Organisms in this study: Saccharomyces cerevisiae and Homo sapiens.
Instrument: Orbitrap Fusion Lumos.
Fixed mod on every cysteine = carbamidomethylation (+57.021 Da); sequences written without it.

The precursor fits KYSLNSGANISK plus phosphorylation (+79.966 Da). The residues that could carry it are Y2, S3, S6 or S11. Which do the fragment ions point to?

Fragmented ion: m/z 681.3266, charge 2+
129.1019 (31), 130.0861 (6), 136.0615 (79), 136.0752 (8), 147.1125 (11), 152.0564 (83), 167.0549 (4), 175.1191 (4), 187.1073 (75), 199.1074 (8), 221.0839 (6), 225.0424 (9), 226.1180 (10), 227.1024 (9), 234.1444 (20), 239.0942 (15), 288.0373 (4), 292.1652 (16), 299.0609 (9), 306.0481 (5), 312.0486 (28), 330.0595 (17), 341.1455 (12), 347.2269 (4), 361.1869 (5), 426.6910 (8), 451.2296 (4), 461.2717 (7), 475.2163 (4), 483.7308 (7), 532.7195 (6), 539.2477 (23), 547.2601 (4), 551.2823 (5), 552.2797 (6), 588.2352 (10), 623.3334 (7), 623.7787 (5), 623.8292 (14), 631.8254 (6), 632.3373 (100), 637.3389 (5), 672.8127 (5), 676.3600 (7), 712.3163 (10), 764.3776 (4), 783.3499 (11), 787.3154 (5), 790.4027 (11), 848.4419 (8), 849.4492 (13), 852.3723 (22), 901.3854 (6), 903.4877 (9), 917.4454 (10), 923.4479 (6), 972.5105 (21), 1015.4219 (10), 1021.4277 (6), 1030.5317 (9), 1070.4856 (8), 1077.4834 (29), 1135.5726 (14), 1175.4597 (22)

ion(s): b2 at 292.1652 and y10 at 1070.4856 | fits: S3 | does not fit: Y2. Judged by y7 at 676.3600, y8 at 790.4027 and y9 at 903.4877, the fit is to S3 and not to S6. y2 at 234.1444, y8 at 790.4027 and b9 at 1015.4219: consistent with S3, not with S11. Modification site S3, peptide KYS[Phospho]LNSGANISK.

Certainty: 99%
Interpreted peaks: 147.1125 y1 | 234.1444 y2 | 347.2269 y3 | 461.2717 y4 | 676.3600 y7 | 790.4027 y8 | 903.4877 y9 | 1070.4856 y10 | 292.1652 b2 | 901.3854 b8 | 1015.4219 b9 | 129.1019 y1-18 | 130.0861 y1-17 | 972.5105 y10-98 | 1135.5726 y11-98 | 361.1869 b3-98 | 917.4454 b9-98 | 1030.5317 b10-98 | 632.3373 prec-98(2+) | 672.8127 prec-17(2+) | 136.0752 imm(Y)